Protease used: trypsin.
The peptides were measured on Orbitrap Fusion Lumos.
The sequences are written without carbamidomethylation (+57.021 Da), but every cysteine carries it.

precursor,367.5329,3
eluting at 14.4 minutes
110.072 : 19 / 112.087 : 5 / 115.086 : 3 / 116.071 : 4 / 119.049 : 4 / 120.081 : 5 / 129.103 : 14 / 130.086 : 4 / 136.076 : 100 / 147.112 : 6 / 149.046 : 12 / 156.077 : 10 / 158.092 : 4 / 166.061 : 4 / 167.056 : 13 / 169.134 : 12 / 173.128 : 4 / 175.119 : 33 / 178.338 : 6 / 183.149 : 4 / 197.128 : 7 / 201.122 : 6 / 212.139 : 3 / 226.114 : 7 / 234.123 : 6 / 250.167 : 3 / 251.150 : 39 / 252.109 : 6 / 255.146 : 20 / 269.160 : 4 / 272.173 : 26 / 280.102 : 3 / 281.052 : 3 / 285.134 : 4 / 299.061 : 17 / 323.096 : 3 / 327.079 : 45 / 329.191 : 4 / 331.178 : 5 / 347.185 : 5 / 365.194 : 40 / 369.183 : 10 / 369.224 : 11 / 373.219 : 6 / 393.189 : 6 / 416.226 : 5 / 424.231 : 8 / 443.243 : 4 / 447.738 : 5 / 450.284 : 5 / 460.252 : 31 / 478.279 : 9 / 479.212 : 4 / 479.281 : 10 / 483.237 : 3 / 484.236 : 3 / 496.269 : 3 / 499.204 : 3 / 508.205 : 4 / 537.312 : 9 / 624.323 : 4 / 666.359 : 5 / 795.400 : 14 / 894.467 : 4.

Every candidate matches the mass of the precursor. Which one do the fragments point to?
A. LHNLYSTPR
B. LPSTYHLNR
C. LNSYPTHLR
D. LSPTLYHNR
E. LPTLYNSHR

Best fit: A

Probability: 0.99
Peak annotations: y1 = 175.119, y2 = 272.173, y3 = 373.219, y4 = 460.252, b2 = 251.150, b3 = 365.194, b4 = 478.279, y1-NH3 = 158.092, y2-NH3 = 255.146, b3-H2O = 347.185, a4 = 450.284, internal HN = 252.109, imm. H = 110.072, imm. R-NH3 = 112.087, imm. Y = 136.076